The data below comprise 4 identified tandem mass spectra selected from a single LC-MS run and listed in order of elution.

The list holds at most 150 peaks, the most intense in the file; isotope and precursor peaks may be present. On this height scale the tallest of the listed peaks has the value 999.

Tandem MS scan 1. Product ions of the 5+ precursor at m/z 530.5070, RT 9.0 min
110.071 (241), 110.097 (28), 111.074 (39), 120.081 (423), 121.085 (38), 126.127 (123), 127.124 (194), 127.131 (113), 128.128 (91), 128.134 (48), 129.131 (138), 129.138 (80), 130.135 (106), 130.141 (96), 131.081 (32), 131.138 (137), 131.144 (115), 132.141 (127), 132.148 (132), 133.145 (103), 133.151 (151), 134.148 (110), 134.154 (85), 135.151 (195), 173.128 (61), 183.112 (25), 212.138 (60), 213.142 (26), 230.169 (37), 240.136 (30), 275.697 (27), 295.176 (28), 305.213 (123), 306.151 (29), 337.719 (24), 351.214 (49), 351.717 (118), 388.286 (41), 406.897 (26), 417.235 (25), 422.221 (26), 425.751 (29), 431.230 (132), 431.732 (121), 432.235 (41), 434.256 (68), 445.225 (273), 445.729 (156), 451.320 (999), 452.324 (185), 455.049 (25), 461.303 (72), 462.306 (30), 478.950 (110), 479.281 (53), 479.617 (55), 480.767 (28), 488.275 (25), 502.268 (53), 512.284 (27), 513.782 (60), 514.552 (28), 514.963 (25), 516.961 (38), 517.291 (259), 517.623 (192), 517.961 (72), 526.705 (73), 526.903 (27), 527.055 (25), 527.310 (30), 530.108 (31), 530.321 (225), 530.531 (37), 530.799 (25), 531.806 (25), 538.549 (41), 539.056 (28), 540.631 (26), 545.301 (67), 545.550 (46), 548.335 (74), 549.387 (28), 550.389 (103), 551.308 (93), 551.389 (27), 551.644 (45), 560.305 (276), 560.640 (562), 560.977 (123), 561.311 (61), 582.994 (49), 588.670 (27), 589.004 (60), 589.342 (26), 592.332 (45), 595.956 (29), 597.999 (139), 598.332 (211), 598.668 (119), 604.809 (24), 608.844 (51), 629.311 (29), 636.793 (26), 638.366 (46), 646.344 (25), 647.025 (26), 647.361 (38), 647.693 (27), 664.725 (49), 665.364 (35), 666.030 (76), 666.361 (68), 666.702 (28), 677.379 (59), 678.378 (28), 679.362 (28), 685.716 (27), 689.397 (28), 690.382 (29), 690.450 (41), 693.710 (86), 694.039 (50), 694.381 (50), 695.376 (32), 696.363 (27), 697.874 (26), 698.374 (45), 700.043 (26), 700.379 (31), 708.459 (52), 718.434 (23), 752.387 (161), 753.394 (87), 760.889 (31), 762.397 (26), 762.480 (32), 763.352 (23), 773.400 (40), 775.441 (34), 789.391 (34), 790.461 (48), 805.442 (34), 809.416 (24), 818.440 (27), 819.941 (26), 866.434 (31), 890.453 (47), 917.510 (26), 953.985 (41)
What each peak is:
immonium H: 110.07
immonium H isotope: 111.07
immonium F: 120.08
immonium F isotope: 121.09
reporter ion: 126.13
reporter ion: 127.12
reporter ion: 127.13
reporter ion: 128.13
reporter ion: 128.13
reporter ion: 129.13
reporter ion: 129.14
reporter ion: 130.14
reporter ion: 130.14
reporter ion: 131.14
reporter ion: 131.14
reporter ion: 132.14
reporter ion: 132.15
reporter ion: 133.15
reporter ion: 133.15
reporter ion: 134.15
reporter ion: 134.15
reporter ion: 135.15
y2++: 275.70
tag ion: 305.21
b1+: 434.26
b6++: 445.23
b6++ isotope: 445.73
y1+: 451.32
y1+ isotope: 452.32
b8+++: 478.95
b8+++ isotope: 479.28
b8+++ 2nd isotope: 479.62
b9+++: 517.29
b9+++ isotope: 517.62
b9+++ 2nd isotope: 517.96
p-NH3^5: 526.71
p-NH3^5 isotope: 526.90
p^5: 530.11
internal K(tmtpro)D: 548.34
y2+: 550.39
y2+ isotope: 551.39
b10+++: 560.31
b10+++ isotope: 560.64
b10+++ 2nd isotope: 560.98
b10+++ 3rd isotope: 561.31
b11+++: 598.00
y8-NH3++: 598.33
b12+++: 647.03
b12+++ isotope: 647.36
b12+++ 2nd isotope: 647.69
b13+++: 666.03
b13+++ isotope: 666.36
internal K(tmtpro)DE: 677.38
internal K(tmtpro)DE isotope: 678.38
y14+++: 689.40
y4-H2O+: 690.45
y4+: 708.46
b5+: 752.39
b5+ isotope: 753.39
b9++: 775.44
internal IK(tmtpro)DE: 790.46
Leading candidate: (tmtpro)-EFGGGHIK(tmtpro)DELFGTVK(tmtpro) picked at isotope +2 (prob. 99%)
Elemental formula: C103[13C]21H195N23[15N]6O33; Bonds covered: 12 of 15; Species: Homo sapiens

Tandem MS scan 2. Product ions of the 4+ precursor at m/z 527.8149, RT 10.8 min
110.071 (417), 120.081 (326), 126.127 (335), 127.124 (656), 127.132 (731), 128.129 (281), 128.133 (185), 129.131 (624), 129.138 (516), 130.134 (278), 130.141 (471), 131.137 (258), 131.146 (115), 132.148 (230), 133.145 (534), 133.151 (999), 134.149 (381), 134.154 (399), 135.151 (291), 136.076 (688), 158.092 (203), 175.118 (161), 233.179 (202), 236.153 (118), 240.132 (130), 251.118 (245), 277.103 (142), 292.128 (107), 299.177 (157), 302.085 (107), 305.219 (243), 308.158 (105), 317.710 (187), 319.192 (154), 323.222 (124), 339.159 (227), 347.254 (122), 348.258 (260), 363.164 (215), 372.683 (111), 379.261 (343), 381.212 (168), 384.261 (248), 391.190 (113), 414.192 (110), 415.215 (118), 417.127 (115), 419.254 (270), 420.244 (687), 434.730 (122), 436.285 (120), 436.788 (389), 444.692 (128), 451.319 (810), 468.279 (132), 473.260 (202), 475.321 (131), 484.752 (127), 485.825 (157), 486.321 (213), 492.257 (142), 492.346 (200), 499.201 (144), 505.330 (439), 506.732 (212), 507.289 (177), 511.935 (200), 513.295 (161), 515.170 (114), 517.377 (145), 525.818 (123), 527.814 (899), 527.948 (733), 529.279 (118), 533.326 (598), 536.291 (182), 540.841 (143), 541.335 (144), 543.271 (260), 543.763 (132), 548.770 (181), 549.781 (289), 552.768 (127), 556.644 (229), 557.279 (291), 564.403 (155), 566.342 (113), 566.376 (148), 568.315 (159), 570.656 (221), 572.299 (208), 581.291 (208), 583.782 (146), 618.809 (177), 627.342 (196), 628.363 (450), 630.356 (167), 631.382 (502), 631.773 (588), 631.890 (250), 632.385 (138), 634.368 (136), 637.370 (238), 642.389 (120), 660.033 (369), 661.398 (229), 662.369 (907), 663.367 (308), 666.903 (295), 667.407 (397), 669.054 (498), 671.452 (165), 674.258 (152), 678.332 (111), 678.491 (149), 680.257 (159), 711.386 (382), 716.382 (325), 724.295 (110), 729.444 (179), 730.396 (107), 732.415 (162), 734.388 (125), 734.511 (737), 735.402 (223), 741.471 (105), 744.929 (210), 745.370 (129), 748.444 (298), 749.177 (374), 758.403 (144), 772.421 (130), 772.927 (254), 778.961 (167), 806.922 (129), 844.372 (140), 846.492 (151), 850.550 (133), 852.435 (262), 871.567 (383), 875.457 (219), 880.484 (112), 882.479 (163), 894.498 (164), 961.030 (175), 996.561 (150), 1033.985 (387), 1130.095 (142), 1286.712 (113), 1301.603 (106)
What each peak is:
immonium H: 110.07
reporter ion: 126.13
reporter ion: 127.12
reporter ion: 127.13
reporter ion: 128.13
reporter ion: 128.13
reporter ion: 129.13
reporter ion: 129.14
reporter ion: 130.13
reporter ion: 130.14
reporter ion: 131.14
reporter ion: 131.15
reporter ion: 132.15
reporter ion: 133.15
reporter ion: 133.15
reporter ion: 134.15
reporter ion: 134.15
reporter ion: 135.15
immonium Y: 136.08
internal AYQ: 363.16
b1+: 420.24
y5++: 436.29
y5++ isotope: 436.79
y1+: 451.32
y6++: 485.83
a2+: 505.33
b2+: 533.33
y7-NH3++: 541.34
y2+: 564.40
y8++: 631.38
a3+: 634.37
b3+: 662.37
b3+ isotope: 663.37
y9++: 666.90
y9++ isotope: 667.41
y4+: 734.51
b11++: 772.42
b11++ isotope: 772.93
y11-H2O++: 778.96
b5+: 846.49
y5+: 871.57
Leading candidate: (tmtpro)-DLELAYQVHGLLK(tmtpro) picked at isotope +1 (prob. 99%)
Elemental formula: C85[13C]14H161N19[15N]4O26; Bonds covered: 10 of 12; Species: Homo sapiens

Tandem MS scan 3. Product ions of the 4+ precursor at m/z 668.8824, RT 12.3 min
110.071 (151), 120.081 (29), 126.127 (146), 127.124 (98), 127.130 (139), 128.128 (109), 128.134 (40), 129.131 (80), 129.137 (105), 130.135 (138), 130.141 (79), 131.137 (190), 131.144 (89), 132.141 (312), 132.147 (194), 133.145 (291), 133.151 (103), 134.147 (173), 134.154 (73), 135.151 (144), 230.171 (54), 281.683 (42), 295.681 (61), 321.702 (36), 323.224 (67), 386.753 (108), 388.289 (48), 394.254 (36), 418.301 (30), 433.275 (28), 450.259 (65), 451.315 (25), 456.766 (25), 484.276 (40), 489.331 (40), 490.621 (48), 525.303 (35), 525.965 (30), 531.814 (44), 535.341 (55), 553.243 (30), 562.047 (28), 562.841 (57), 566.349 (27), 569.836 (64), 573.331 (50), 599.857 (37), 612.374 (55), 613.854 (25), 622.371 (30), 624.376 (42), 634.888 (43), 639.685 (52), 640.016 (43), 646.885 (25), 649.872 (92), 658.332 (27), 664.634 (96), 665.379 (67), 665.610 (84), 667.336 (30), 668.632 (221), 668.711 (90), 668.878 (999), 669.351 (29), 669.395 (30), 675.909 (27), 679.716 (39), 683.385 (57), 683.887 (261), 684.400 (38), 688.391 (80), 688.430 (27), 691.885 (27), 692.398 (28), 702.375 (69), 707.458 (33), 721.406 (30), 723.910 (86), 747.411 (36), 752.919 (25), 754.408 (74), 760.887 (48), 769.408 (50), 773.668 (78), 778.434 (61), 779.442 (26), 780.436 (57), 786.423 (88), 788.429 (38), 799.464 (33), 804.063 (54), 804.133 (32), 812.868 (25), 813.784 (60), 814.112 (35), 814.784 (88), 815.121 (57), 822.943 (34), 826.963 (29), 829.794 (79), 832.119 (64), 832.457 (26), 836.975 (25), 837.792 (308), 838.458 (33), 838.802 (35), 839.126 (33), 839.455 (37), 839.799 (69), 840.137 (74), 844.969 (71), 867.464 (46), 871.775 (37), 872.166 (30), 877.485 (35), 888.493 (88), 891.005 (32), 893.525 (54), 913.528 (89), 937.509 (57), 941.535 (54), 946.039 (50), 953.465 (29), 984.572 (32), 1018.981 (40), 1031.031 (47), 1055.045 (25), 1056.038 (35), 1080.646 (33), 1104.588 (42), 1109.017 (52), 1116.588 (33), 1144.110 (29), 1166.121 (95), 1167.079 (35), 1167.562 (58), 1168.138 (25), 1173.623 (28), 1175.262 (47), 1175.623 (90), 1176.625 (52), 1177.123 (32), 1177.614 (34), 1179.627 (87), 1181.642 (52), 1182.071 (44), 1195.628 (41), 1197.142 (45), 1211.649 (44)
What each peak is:
reporter ion: 126.13
reporter ion: 127.12
reporter ion: 127.13
reporter ion: 128.13
reporter ion: 128.13
reporter ion: 129.13
reporter ion: 129.14
reporter ion: 130.14
reporter ion: 130.14
reporter ion: 131.14
reporter ion: 131.14
reporter ion: 132.14
reporter ion: 132.15
reporter ion: 133.15
reporter ion: 133.15
reporter ion: 134.15
reporter ion: 134.15
reporter ion: 135.15
b2++: 295.68
y1+: 451.32
b6-NH3++: 484.28
b2-NH3+: 573.33
b8++: 613.85
p-NH3++++: 664.63
p++++: 668.88
y9++: 688.39
y10++: 723.91
y4-NH3+: 769.41
b11++: 780.44
y4+: 786.42
y11++: 788.43
b12++: 836.98
y12++: 844.97
y13++: 888.49
b13++: 893.53
b6+: 984.57
b7-NH3+: 1080.65
Leading candidate: (tmtpro)-REPLPSLEAVYLITPSEK(tmtpro) and a sodium ion in place of a proton (+21.982 Da), position not fixed by the fragments (prob. 90%)
Species: Homo sapiens

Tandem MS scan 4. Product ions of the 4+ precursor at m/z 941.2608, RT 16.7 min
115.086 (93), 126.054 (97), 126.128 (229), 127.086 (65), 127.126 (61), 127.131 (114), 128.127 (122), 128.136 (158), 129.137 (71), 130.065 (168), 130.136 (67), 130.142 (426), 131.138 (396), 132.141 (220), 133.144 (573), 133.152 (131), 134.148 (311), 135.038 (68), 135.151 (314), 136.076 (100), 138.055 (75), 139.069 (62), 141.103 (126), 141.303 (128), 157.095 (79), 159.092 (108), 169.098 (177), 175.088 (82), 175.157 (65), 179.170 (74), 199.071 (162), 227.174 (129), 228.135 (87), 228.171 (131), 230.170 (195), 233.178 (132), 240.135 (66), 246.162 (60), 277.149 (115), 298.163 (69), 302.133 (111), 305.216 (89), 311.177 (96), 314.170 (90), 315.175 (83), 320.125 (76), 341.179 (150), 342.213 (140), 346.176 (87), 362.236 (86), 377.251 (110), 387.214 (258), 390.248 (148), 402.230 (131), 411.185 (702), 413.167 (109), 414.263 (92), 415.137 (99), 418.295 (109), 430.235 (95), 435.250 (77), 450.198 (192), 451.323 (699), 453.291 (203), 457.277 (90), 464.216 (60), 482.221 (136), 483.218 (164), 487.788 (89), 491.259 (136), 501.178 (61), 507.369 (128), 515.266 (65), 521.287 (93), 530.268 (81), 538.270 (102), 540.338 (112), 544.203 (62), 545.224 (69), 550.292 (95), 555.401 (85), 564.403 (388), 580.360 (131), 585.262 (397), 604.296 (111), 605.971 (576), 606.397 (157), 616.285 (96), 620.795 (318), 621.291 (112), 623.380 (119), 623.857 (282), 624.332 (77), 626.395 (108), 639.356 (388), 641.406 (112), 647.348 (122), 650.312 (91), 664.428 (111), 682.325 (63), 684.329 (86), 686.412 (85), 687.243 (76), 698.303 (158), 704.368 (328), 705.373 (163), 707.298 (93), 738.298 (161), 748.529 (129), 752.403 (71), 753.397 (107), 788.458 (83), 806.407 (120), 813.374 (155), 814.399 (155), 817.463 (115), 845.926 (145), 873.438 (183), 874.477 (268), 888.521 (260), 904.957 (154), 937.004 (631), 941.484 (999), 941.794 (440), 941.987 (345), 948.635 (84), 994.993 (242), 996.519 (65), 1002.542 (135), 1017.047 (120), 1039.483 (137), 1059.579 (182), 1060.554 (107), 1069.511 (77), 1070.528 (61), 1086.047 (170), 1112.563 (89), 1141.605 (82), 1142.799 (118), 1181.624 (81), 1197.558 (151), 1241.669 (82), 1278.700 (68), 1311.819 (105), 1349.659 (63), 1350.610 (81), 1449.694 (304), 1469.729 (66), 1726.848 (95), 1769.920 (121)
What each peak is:
reporter ion: 126.13
reporter ion: 127.13
reporter ion: 127.13
reporter ion: 128.13
reporter ion: 128.14
reporter ion: 129.14
reporter ion: 130.14
reporter ion: 130.14
reporter ion: 131.14
reporter ion: 132.14
reporter ion: 133.14
reporter ion: 133.15
reporter ion: 134.15
reporter ion: 135.15
immonium Y: 136.08
internal GLG: 228.14
internal APA: 240.14
internal TAE: 302.13
tag ion: 305.22
b1+: 362.24
internal PPTD: 411.19
y1+: 451.32
internal PPTDA: 482.22
b3+: 550.29
y2+: 564.40
b4+: 647.35
b5+: 704.37
b5+ isotope: 705.37
y4+: 748.53
b6+: 817.46
b7+: 874.48
p-NH3++++: 937.00
y6+: 948.64
b8+: 1002.54
y9+: 1311.82
b13+: 1469.73
Leading candidate: (tmtpro)-GGMPGLGQGPPTDAPAVDTAEQVYISSLALLK(tmtpro) (prob. 90%)
Elemental formula: C155[13C]14H275N37[15N]4O52S; Bonds covered: 13 of 31; Species: Homo sapiens

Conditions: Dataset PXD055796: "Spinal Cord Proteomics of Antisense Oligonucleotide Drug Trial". The biological source of the sample is Homo sapiens. The sample: run type: fraction series; material: spinal cord tissue; extract: high-pH reversed-phase peptide fraction; fraction: 06. Digestion protease: trypsin. The spectra come from Orbitrap Astral, and fragmentation was by HCD.